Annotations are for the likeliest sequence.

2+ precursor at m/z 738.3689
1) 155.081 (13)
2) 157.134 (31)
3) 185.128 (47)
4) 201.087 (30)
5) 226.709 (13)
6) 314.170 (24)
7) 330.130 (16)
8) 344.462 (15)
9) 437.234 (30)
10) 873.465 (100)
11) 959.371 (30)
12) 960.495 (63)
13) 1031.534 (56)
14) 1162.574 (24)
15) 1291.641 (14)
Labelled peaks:
m/z 873.465: y7+
m/z 437.234: y7++
m/z 960.495: y8+ +S
m/z 1031.534: y9+ +A
m/z 1162.574: y10+ +M
m/z 185.128: b2+ +LA
m/z 314.170: b3+ +E
m/z 157.134: a2+
m/z 201.087: internal-AE
Proposed sequence: LAEMASPQC[+57.0215]TVLR
Probability: 90%
Modified residues: carbamidomethylation on C9 | Calculated monoisotopic mass: 1474.7272 Da | Error: -2.7 ppm | Share of listed intensity explained: 80% | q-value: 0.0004 | Order not fixed by the main ion series: L1-A2, P7-R13

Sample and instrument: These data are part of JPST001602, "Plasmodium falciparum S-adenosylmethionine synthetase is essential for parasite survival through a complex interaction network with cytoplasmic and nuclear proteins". The digest was prepared with trypsin. Ions fragmented via HCD.